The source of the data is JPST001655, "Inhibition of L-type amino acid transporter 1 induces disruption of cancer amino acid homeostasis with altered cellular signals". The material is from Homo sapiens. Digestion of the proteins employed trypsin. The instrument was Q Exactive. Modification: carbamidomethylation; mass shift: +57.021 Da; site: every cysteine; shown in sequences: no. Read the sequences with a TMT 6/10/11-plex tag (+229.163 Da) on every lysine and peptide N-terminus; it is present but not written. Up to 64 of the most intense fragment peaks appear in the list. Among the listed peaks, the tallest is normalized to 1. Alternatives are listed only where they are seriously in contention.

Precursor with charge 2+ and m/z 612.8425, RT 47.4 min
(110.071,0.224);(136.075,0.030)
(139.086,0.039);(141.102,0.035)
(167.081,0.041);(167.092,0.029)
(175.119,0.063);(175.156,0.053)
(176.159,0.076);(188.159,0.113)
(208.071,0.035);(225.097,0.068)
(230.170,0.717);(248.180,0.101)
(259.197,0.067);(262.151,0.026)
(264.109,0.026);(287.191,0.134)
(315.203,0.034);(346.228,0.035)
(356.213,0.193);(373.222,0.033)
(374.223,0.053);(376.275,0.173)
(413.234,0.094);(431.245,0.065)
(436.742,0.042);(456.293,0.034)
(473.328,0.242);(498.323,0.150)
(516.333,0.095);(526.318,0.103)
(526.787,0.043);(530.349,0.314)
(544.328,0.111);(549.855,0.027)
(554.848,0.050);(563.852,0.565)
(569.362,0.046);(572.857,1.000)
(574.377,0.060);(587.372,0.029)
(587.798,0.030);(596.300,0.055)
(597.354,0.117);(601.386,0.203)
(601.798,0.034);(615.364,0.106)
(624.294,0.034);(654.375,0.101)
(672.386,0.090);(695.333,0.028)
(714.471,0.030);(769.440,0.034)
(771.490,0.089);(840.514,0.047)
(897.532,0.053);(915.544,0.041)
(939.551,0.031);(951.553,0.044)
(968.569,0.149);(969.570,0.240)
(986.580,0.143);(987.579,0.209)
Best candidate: GS[Phospho]GLAGPK, probability 99%
Modified residues: phosphorylation on S2 | Backbone bonds with an ion: 7 of 7 | Protein match: Actin-binding protein WASF2 (WASF2, Q9Y6W5) | Organism: Homo sapiens | Precursor neutral mass: 1223.670 Da | Residues whose order the peaks leave open: none
Fragment annotation: {"376.275": "y1", "473.328": "y2", "530.349": "y3", "601.386": "y4", "714.471": "y5", "771.490": "y6", "287.191": "b1", "624.294": "b4", "695.333": "b5", "840.514": "y7-H3PO4", "356.213": "b2-H3PO4", "413.234": "b3-H3PO4", "526.318": "b4-H3PO4", "597.354": "b5-H3PO4", "654.375": "b6-H3PO4", "259.197": "a1", "596.300": "a4", "563.852": "p-H3PO4 2+", "230.170": "tag ion"}